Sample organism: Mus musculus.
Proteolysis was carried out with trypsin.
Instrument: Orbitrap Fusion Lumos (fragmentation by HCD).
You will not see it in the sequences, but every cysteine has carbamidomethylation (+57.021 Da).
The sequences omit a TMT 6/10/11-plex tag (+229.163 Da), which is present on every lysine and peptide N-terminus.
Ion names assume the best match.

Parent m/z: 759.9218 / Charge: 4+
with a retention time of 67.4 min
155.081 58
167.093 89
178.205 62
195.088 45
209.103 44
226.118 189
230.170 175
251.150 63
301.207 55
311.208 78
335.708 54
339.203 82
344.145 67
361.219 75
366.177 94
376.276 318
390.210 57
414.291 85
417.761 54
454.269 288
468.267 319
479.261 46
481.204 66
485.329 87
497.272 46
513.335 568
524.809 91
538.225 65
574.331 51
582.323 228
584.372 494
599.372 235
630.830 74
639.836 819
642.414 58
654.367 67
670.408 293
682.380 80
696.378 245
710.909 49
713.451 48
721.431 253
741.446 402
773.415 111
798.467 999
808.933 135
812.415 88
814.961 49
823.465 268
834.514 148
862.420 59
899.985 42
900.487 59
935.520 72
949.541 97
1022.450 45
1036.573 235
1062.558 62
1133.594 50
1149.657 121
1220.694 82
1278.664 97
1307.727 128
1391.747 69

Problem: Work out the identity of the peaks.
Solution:
  376.276 y1 +K
  513.335 y2 +H
  584.372 y3 +A
  721.431 y4 +H
  361.219 y4^2+
  834.514 y5 +L
  417.761 y5^2+
  949.541 y6 +D
  1036.573 y7 +S
  1149.657 y8 +L
  1220.694 y9 +A
  1307.727 y10 +S
  654.367 y10^2+
  710.909 y11^2+ +L
  823.465 y14^2+ +PGA
  301.207 b1 +A
  414.291 b2 +L
  485.329 b3 +A
  599.372 b4 +N
  670.408 b5 +A
  741.446 b6 +A
  798.467 b7 +G
  935.520 b8 +H
  468.267 b8^2+
  524.809 b9^2+ +L
  582.323 b10^2+ +D
  1278.664 b11 +D
  639.836 b11^2+
  1391.747 b12 +L
  696.378 b12^2+
  773.415 b14^2+ +PG
  808.933 b15^2+ +A
  630.830 b11-H2O^2+
  899.985 b17-H2O^2+
  642.414 a5
  713.451 a6
  155.081 PG internal
  167.093 GH-CO internal
  195.088 GH internal
  209.103 HA internal
  226.118 PGA internal
  251.150 HL internal
  339.203 LPGA internal
  344.145 LDD internal
  366.177 HLD internal
  481.204 HLDD internal
  497.272 PGALSA internal
  230.170 cleaved tag
  900.487 b17-H2O^2+ M+1

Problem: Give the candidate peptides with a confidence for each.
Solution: ALANAAGHLDDLPGALSALSDLHAHK (confidence 99%)